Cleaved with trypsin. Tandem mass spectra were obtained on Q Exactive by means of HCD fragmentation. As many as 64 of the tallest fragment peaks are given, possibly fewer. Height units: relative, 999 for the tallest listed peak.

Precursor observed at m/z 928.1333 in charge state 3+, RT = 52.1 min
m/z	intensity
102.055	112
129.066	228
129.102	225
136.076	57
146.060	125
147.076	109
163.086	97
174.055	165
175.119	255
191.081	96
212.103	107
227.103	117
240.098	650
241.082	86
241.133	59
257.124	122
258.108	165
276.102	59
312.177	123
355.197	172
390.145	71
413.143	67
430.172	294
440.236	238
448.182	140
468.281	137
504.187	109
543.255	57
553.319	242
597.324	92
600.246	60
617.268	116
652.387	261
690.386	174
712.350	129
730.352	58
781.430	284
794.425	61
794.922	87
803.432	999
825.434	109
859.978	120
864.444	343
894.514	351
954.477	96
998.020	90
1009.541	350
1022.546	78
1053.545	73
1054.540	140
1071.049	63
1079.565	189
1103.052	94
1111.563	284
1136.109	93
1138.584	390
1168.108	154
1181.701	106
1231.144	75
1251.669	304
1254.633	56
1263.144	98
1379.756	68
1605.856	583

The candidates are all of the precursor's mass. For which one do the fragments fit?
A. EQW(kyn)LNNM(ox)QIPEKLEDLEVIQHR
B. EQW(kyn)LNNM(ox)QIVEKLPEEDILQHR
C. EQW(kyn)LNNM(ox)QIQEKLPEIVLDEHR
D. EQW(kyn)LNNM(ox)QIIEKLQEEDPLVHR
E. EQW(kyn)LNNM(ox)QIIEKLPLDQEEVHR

The answer is A, EQW(kyn)LNNM(ox)QIPEKLEDLEVIQHR.

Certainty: probable
Peak assignments: a1 = 102.055, y1 = 175.119, PE internal = 227.103, b2-18 = 240.098, b2-17 = 241.082, b2 = 258.108, M(ox)Q internal = 276.102, y2 = 312.177, PEK internal = 355.197, NM(ox)Q internal = 390.145, b3-18 = 430.172, y3 = 440.236, b3 = 448.182, IPEK internal = 468.281, NNM(ox)Q internal = 504.187, b4-18 = 543.255, y4 = 553.319, PEKLE internal = 597.324, y5 = 652.387, y11^2+ = 690.386, PEKLED internal = 712.350, y6 = 781.430, y13-18^2+ = 794.425, y13-17^2+ = 794.922, y13^2+ = 803.432, y14^2+ = 859.978, y7 = 894.514, y8 = 1009.541, y17-64^2+ = 1022.546, y17^2+ = 1054.540, y18-64^2+ = 1079.565, y18-17^2+ = 1103.052, y18^2+ = 1111.563, y19-64^2+ = 1136.109, y9 = 1138.584, y19^2+ = 1168.108, y20-64^2+ = 1231.144, y10 = 1251.669, y20-17^2+ = 1254.633, y20^2+ = 1263.144, y11 = 1379.756, y13 = 1605.856